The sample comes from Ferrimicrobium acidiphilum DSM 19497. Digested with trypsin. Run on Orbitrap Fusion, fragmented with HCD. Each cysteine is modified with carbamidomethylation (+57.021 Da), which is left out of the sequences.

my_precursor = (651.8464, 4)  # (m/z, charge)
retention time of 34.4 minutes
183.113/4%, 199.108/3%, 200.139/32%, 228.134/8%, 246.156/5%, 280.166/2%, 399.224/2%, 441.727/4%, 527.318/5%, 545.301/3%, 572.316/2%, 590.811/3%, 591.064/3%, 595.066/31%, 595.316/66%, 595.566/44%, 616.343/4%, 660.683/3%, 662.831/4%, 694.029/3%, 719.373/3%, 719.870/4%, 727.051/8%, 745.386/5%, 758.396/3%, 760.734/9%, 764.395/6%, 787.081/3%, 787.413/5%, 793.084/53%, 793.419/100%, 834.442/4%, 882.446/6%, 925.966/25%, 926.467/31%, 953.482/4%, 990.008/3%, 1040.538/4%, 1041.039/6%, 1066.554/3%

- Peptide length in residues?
  Residue count: 24.

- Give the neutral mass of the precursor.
  The m/z less the proton mass (1.00728), all multiplied by 4, is 2603.356 Da.

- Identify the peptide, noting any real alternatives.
  1. NLPTVTKPTSQLEELAHQ[Deamidated]AAVEAR	0.99

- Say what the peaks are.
  * 200.139 = a2
* 228.134 = b2
* 246.156 = y2
* 399.224 = int. PTVT
* 441.727 = y8++
* 527.318 = int. PTVTK
* 545.301 = y5
* 595.066 = y22++++
* 595.316 = y22++++ isotope
* 595.566 = y22++++ 2nd isotope
* 616.343 = y6
* 662.831 = y12++
* 694.029 = y19+++
* 719.373 = y13++
* 719.870 = y13++ isotope
* 727.051 = y20+++
* 745.386 = y7
* 760.734 = y21+++
* 787.081 = b22+++
* 787.413 = b22+++ isotope
* 793.084 = y22+++
* 793.419 = y22+++ isotope
* 882.446 = y8
* 925.966 = y17++
* 926.467 = y17++ isotope
* 953.482 = y9
* 990.008 = y18++
* 1040.538 = y19++
* 1041.039 = y19++ isotope